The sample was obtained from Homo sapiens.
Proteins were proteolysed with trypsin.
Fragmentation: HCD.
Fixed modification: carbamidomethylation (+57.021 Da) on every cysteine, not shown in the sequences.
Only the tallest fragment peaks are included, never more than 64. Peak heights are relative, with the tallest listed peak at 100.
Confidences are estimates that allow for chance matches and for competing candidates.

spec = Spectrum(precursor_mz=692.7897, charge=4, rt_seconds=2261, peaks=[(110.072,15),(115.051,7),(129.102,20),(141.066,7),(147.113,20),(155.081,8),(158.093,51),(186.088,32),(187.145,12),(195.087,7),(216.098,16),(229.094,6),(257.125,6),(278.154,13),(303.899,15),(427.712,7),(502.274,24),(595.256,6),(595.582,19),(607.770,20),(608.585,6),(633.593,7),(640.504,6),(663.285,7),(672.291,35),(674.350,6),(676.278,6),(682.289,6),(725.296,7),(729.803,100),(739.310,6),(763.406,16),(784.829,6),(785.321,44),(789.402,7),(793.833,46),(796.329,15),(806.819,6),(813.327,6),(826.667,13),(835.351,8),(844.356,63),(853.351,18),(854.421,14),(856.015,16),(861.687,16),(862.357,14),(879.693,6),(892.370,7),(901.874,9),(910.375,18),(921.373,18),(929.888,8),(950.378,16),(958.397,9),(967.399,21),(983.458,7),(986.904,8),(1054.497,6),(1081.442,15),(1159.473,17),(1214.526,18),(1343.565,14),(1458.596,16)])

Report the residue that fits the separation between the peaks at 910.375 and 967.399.
It works out to 57.024, which fits glycine (G) (residue mass 57.021).

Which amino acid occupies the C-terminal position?
That is lysine (K).

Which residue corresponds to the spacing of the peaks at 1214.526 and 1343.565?
gap=129.039; residue=glutamate (E); residue mass=129.043

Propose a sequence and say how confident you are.
NAAGHGSSGGGGGNTQDECAEYREQMK, 99%

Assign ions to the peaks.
{"110.07": "imm. H", "115.05": "int(GG)", "129.10": "y1-H2O", "147.11": "y1", "158.09": "a2", "186.09": "b2", "195.09": "int(GH)", "216.10": "int(NT)", "229.09": "int(GGN)", "257.13": "b3", "278.15": "y2", "427.71": "y6 2+", "595.26": "b7", "607.77": "y9 2+", "663.29": "y10-H2O 2+", "672.29": "y10 2+", "682.29": "b8", "725.30": "y20 3+", "729.80": "y11 2+", "739.31": "b9", "784.83": "y12-H2O 2+", "785.32": "y12-NH3 2+", "793.83": "y12 2+", "796.33": "b10", "835.35": "b11-H2O", "844.36": "y13 2+", "853.35": "b11", "854.42": "y6", "861.69": "y25 3+", "892.37": "b12-H2O", "910.38": "b12", "921.37": "y15-NH3 2+", "929.89": "y15 2+", "950.38": "b13-NH3", "958.40": "y16 2+", "967.40": "b13", "983.46": "y7", "986.90": "y17 2+", "1054.50": "y8", "1081.44": "b14", "1159.47": "y22 2+", "1214.53": "y9", "1343.57": "y10", "1458.60": "y11"}

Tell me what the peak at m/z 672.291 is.
You are looking at y10 2+ at m/z 672.291, which corresponds to the last 10 residues (ECAEYREQMK), charge 2+.

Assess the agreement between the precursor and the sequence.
-0.5 ppm, based on a calculated m/z of 692.7900.